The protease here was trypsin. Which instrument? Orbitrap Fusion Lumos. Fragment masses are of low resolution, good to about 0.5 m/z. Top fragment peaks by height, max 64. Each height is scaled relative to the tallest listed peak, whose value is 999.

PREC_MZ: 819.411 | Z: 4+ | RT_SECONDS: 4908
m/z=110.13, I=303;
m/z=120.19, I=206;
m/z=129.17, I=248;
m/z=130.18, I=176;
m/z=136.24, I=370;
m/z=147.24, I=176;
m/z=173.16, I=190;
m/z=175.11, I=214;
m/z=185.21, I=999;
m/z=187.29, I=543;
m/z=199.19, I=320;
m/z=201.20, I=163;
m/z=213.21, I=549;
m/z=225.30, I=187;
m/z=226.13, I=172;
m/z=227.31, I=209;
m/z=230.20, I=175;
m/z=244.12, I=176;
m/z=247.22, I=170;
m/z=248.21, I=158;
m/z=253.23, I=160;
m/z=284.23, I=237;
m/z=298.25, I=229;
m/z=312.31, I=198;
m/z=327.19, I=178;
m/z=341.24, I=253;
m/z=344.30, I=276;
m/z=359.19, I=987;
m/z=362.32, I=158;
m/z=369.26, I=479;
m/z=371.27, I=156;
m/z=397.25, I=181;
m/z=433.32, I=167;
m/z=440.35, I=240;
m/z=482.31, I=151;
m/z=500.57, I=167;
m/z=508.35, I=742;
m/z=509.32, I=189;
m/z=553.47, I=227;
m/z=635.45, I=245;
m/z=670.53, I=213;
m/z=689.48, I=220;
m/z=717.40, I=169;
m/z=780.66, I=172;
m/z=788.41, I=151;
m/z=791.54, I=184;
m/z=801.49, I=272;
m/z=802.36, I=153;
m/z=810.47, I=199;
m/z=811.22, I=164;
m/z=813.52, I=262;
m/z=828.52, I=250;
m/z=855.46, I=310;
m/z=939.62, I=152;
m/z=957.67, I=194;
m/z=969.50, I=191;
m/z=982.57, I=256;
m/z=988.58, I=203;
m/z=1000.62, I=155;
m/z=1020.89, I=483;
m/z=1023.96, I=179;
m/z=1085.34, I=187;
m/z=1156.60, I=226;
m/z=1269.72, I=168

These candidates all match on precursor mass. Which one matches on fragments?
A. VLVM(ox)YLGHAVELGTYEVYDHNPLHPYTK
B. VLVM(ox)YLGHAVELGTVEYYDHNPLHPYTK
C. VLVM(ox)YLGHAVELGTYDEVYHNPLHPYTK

C: VLVM(ox)YLGHAVELGTYDEVYHNPLHPYTK.

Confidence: 0.99
Identified fragments:
185.21	a2
508.35	y4
213.21	b2
136.24	imm Y
855.46	y7
110.13	imm H
982.57	b9-H2O
129.17	y1-H2O
635.45	y10++
284.23	a3
312.31	b3
969.50	y8
509.32	y4 M+1
1085.34	b19++
1023.96	y17++
147.24	y1
230.20	y2-H2O or b4++
717.40	b6-H2O
1269.72	y10
1000.62	b9